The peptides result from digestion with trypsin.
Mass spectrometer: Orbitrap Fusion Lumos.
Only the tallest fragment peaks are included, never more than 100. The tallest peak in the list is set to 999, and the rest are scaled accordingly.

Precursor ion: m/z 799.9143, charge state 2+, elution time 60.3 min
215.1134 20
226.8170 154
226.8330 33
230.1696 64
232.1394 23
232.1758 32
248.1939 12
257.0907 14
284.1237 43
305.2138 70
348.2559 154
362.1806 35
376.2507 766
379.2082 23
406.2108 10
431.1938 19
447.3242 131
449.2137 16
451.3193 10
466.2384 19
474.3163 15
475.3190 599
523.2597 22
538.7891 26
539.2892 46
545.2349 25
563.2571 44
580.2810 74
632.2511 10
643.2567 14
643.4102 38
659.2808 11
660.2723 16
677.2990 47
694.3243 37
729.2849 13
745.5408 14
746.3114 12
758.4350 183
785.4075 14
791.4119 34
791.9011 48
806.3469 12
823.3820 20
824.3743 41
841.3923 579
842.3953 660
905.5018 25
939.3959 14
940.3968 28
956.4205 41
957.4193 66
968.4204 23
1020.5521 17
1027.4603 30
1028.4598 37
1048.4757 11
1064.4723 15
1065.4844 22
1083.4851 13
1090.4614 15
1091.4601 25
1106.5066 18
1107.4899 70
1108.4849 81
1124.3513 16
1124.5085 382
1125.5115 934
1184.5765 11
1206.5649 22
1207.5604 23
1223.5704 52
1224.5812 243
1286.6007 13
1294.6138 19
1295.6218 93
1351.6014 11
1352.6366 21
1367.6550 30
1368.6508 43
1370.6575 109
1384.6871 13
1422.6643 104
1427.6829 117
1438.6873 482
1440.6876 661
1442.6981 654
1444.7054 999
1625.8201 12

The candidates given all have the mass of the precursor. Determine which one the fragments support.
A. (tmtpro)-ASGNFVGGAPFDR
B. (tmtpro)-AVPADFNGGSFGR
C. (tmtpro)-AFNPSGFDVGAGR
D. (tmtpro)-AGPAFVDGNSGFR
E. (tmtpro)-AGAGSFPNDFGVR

Final answer: B, (tmtpro)-AVPADFNGGSFGR. Matched b and y ions by option: 2 for A, 16 for B, 3 for C, 5 for D and 2 for E.

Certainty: 99%
Matched peaks:
m/z 215.1134: y2-NH3
m/z 232.1394: y2
m/z 284.1237: internal PAD
m/z 305.2138: tag ion
m/z 348.2559: a1
m/z 362.1806: y3-NH3
m/z 376.2507: b1
m/z 379.2082: y3
m/z 431.1938: internal PADF
m/z 447.3242: a2
m/z 449.2137: y4-NH3
m/z 466.2384: y4
m/z 475.3190: b2
m/z 523.2597: y5
m/z 545.2349: internal PADFN
m/z 563.2571: y6-NH3
m/z 580.2810: y6
m/z 643.4102: b4
m/z 677.2990: y7-NH3
m/z 694.3243: y7
m/z 758.4350: b5
m/z 823.3820: y8-H2O
m/z 824.3743: y8-NH3
m/z 841.3923: y8
m/z 905.5018: b6
m/z 939.3959: y9-NH3
m/z 956.4205: y9
m/z 1027.4603: y10
m/z 1028.4598: y10 iso1
m/z 1106.5066: y11-H2O
m/z 1107.4899: y11-NH3
m/z 1108.4849: y11-NH3 iso1
m/z 1124.5085: y11
m/z 1223.5704: y12